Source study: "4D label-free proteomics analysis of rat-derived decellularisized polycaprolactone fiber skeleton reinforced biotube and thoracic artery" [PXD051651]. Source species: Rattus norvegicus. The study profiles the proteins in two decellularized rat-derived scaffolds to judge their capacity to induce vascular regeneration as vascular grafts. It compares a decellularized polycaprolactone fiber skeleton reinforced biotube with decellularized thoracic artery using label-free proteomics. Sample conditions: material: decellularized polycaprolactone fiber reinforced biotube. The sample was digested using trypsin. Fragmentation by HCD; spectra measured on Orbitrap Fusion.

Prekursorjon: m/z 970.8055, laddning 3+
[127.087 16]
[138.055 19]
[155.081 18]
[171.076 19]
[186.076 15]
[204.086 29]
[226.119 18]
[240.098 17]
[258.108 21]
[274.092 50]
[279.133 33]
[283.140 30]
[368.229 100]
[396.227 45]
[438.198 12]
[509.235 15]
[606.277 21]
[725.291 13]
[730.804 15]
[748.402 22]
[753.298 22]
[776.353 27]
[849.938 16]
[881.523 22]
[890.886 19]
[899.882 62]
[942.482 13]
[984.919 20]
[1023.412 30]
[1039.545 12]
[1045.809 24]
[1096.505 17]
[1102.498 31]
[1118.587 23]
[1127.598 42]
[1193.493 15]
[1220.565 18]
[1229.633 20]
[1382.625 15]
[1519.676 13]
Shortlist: no peptide assigned